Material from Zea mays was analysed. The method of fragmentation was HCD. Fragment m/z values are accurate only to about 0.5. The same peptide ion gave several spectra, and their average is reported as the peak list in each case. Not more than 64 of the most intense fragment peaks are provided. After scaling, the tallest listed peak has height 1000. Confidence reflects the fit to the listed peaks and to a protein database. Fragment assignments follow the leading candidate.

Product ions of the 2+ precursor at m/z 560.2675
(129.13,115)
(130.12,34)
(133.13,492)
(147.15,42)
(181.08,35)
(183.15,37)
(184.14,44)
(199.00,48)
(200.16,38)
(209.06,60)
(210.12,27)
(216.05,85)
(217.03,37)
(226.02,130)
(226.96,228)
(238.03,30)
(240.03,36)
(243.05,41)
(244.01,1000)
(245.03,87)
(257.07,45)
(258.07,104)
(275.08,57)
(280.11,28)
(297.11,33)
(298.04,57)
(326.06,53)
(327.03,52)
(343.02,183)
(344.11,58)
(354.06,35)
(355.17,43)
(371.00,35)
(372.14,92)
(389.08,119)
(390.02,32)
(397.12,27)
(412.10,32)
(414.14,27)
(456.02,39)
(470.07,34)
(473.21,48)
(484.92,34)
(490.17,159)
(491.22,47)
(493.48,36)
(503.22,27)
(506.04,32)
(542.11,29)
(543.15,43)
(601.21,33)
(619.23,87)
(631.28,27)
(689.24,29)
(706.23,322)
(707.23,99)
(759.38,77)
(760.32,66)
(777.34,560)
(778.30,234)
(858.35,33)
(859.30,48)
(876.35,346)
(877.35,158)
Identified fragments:
147.15  y1
216.05  a2
226.02  b2-H2O
226.96  b2-NH3
244.01  b2
257.07  y2-H2O
258.07  y2-NH3
275.08  y2
326.06  b3-NH3
343.02  b3
372.14  y3-NH3
389.08  y3 or y7(2+)
397.12  b4-NH3
414.14  b4
490.17  y4
491.22  y4 13C
601.21  y5-H2O
619.23  y5
689.24  y6-NH3
706.23  y6
707.23  y6 13C
777.34  y7
778.30  y7 13C
858.35  y8-H2O
859.30  y8-NH3
876.35  y8
877.35  y8 13C
Peptide: DQVASETNQK (confidence 0.99)
Chemical formula: C44H74N14O20
Calculated mass: 1118.5204 Da
Matched intensity: 68%
Bond coverage: 7 of 9
Residues whose order the peaks leave open: D1-Q2, T7-N8